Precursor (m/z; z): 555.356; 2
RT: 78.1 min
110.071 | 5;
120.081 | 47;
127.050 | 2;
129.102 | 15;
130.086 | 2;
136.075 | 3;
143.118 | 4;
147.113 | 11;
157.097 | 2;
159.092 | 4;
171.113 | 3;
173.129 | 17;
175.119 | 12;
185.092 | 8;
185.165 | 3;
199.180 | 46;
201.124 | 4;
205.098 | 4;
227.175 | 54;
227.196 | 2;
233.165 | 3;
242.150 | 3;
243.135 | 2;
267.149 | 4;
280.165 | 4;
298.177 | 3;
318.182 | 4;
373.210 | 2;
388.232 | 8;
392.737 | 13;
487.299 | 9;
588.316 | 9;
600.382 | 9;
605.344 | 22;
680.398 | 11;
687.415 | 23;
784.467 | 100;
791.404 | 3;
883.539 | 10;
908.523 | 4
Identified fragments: [(175.119, "y1 +R"), (388.232, "y4 +AAA"), (487.299, "y5 +V"), (600.382, "y6 +L"), (687.415, "y7 +S"), (784.467, "y8 +P"), (392.737, "y8 2+"), (883.539, "y9 +V"), (227.175, "b2 +LL"), (199.180, "a2"), (143.118, "int. VA-CO"), (157.097, "int. PS-CO"), (171.113, "int. VA"), (173.129, "int. SL-CO"), (185.092, "int. PS"), (201.124, "int. SL"), (242.150, "int. VAA"), (280.165, "int. PSL-H2O"), (298.177, "int. PSL")]
Call: LLVPSLVAAAR
Chance of being right: 0.99
Formula: C51H92N14O13; Monoisotopic mass: 1108.6968 Da; Explained intensity: 67%; Backbone bonds with an ion: 7 of 10; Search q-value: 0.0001

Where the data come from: Sampled organism(s): Solanum lycopersicum. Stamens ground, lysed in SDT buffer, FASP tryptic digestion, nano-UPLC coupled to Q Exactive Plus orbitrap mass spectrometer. Conditions of this sample: strain: Micro-Tom; material: stamens from 10 mm floral buds. Enzyme used for proteolysis: trypsin.